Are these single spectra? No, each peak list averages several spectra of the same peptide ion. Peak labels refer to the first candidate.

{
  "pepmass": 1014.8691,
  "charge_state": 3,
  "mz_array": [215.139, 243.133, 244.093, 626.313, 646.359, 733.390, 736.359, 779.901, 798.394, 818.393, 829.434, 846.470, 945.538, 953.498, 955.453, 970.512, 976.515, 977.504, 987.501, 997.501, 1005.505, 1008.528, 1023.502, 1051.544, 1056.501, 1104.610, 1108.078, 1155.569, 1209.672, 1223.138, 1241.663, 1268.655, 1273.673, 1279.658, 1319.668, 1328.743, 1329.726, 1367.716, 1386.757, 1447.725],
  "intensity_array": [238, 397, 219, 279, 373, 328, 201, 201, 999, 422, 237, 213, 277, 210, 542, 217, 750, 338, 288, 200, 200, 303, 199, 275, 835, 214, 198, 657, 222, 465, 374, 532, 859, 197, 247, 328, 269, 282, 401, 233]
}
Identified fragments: a2 (215.139) | b2 (243.133) | internal-QD (244.093) | y11-NH3^2 (626.313) | b13-H2O^2 (779.901) | y7 (818.393) | b14-H2O^2 (829.434) | y8 (955.453) | y17^2 (987.501) | y18^2 (1051.544) | y9 (1056.501) | y19^2 (1108.078) | y10 (1155.569) | y21^2 (1223.138) | y11 (1268.655) | y22^2 (1279.658) | y12 (1367.716)
Peptide call: IEELITELKQDYTVVIVTHNMQQAAR (strong, 90%)
Modifications: none | Protein match: Phosphate import ATP-binding protein PstB (pstB, P0AAH0) | Position in protein: 192-217 | Organism: Escherichia coli

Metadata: Source species: Escherichia coli. Fragment ions were generated by HCD.